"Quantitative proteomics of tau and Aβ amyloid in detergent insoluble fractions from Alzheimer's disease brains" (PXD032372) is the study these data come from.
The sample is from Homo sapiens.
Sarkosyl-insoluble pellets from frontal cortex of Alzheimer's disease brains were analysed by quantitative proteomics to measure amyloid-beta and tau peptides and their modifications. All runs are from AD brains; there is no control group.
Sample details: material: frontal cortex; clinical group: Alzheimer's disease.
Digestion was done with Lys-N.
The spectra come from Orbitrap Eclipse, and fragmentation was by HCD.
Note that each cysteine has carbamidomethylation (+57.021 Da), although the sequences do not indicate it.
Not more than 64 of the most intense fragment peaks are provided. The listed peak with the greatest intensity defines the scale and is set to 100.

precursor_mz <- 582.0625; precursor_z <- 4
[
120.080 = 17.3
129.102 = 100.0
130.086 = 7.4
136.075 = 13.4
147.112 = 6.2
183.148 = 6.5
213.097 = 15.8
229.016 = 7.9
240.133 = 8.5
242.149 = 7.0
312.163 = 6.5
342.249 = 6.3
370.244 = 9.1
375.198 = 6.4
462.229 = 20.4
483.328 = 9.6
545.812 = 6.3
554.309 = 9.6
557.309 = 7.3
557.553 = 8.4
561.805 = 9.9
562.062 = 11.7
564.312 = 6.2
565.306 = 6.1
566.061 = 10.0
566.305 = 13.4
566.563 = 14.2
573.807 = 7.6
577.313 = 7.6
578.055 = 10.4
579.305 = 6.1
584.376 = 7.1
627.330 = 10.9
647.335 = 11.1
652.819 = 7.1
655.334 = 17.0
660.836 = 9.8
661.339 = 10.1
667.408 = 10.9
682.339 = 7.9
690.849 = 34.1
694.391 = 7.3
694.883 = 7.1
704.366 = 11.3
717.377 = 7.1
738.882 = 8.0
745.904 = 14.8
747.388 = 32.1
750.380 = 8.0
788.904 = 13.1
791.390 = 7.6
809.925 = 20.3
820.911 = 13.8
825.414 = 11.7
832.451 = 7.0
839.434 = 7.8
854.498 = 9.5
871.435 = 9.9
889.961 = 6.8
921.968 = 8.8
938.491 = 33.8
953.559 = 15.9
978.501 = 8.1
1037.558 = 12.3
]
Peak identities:
ion	m/z
b3-H2O²⁺	120.080
y1-H2O	129.102
y1-NH3	130.086
y1	147.112
b3-NH3	240.133
internal GAI	242.149
a4	342.249
b4	370.244
y4	375.198
y5	462.229
b5	483.328
precursor-CH4SO⁴⁺	566.061
b17³⁺	579.305
b6	584.376
y13²⁺	655.334
b7-H2O	667.408
y14-NH3²⁺	682.339
y14²⁺	690.849
b13²⁺	694.391
y8	704.366
y15-NH3²⁺	738.882
y15²⁺	747.388
y9	791.390
y16²⁺	820.911
b8	832.451
y17-CH4SO²⁺	839.434
y17²⁺	871.435
y18-CH4SO²⁺	889.961
y18²⁺	921.968
y19²⁺	978.501
Likeliest peptide: KGAILTTM(ox)LATRNFSGGKSGGNK
ID confidence: 99%
Modifications: oxidation on M8 | Calculated mass: 2324.2271 Da | Share of listed intensity explained: 53% | Source protein: Calcium/calmodulin-dependent protein kinase type II subunit alpha (CAMK2A, Q9UQM7) | Residues: 300-322 | Taxon: Homo sapiens | Neutral mass: 2324.221 Da